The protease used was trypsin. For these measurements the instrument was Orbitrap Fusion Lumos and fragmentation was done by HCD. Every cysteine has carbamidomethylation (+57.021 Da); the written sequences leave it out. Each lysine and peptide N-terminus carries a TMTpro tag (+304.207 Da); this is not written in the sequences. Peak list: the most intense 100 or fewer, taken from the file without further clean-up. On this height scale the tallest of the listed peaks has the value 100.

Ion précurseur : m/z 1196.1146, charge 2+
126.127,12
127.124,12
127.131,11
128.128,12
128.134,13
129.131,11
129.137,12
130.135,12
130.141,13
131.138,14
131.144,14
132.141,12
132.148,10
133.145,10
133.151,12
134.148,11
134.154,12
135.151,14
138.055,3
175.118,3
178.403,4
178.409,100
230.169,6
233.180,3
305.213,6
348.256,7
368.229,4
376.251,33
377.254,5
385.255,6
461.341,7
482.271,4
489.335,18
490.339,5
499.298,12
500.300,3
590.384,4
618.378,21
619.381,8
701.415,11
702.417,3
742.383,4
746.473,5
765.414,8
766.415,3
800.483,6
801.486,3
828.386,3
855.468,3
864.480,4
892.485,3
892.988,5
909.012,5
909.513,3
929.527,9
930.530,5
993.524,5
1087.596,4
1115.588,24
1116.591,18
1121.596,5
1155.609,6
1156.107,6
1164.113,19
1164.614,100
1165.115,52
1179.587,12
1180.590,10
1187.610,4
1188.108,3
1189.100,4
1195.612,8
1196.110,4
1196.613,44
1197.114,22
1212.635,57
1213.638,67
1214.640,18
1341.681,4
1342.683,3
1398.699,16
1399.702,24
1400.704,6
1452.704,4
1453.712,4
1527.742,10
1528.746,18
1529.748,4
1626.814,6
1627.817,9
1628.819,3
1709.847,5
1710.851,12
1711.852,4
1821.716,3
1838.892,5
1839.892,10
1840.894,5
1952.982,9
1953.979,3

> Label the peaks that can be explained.
175.118 [y1 +R] | 385.255 [y3 +PL] | 499.298 [y4 +N] | 742.383 [y6 +NE] | 855.468 [y7 +L] | 1115.588 [y9 +PY] | 1212.635 [y10 +P] | 1341.681 [y11 +E] | 1398.699 [y12 +G] | 1527.742 [y13 +E] | 1626.814 [y14 +V] | 376.251 [b1 +A] | 489.335 [b2 +I] | 618.378 [b3 +E] | 765.414 [b4 +M(ox)] | 864.480 [b5 +V] | 993.524 [b6 +E] | 1179.587 [b8 +GE] | 368.229 [y3-NH3] | 482.271 [y4-NH3] | 1709.847 [y15-CH4SO] | 1838.892 [y16-CH4SO] | 701.415 [b4-CH4SO] | 800.483 [b5-CH4SO] | 929.527 [b6-CH4SO] | 348.256 [a1] | 461.341 [a2] | 590.384 [a3] | 1164.113 [precursor-CH4SO++] | 1196.110 [precursor++] | 305.213 [intact tag] | 126.127 [reporter ion] | 127.124 [reporter ion] | 127.131 [reporter ion] | 128.128 [reporter ion] | 128.134 [reporter ion] | 129.131 [reporter ion] | 129.137 [reporter ion] | 130.135 [reporter ion] | 130.141 [reporter ion] | 131.138 [reporter ion] | 131.144 [reporter ion] | 132.141 [reporter ion] | 132.148 [reporter ion] | 133.145 [reporter ion] | 133.151 [reporter ion] | 134.148 [reporter ion] | 134.154 [reporter ion] | 135.151 [reporter ion] | 377.254 [b1 isotope] | 490.339 [b2 isotope] | 500.300 [y4 isotope] | 619.381 [b3 isotope] | 702.417 [b4-CH4SO isotope] | 766.415 [b4 isotope] | 801.486 [b5-CH4SO isotope] | 930.530 [b6-CH4SO isotope] | 1116.591 [y9 isotope] | 1180.590 [b8 isotope] | 1213.638 [y10 isotope] | 1214.640 [y10 2nd isotope] | 1342.683 [y11 isotope] | 1399.702 [y12 isotope] | 1400.704 [y12 2nd isotope] | 1528.746 [y13 isotope] | 1529.748 [y13 2nd isotope] | 1627.817 [y14 isotope] | 1628.819 [y14 2nd isotope] | 1839.892 [y16-CH4SO isotope] | 1840.894 [y16-CH4SO 2nd isotope]

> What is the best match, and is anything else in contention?
AIEM(ox)VEGEPPYLNENPLR - 0.99

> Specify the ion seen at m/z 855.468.
It is y7 at m/z 855.468: the last 7 residues (LNENPLR), charge 1+.

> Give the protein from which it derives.
Serine/threonine-protein kinase PAK 2 (PAK2, Q13177), residues 433 to 450 (shared; other genes: 1).

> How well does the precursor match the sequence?
The expected m/z is 1196.1129, making the error +1.4 ppm.

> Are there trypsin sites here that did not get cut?
No missed sites.